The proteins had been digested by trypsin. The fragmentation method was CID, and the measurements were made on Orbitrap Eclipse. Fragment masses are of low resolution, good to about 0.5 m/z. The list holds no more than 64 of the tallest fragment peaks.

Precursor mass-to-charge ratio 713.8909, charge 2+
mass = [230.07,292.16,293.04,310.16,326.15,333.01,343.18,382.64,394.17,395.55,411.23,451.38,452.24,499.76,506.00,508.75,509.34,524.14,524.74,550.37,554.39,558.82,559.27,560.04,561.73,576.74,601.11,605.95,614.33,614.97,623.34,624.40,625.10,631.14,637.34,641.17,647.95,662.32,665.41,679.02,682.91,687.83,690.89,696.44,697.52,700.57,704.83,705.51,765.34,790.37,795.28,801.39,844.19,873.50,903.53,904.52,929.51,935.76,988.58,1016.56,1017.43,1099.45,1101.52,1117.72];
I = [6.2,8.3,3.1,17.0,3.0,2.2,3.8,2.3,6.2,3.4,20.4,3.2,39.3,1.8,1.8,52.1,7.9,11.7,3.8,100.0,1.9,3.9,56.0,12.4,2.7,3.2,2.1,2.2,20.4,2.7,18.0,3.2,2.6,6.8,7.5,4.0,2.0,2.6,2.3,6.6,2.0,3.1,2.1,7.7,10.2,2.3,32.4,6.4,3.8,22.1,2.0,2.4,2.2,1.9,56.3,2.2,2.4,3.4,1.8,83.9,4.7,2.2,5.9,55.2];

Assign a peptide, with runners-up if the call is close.
- [TMTpro]-DLEQILTQY	very high, 99%

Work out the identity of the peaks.
y2 310.16
y3 411.23
y4 524.14
y5 637.34
y6 765.34
b3 662.32
b4 790.37
b5 903.53
b6 1016.56
b7 1117.72
y2-H2O 292.16
y3-NH3 394.17
precursor-H2O++ 704.83
b5 M+1 904.52
b6 M+1 1017.43

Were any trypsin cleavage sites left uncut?
No site was missed.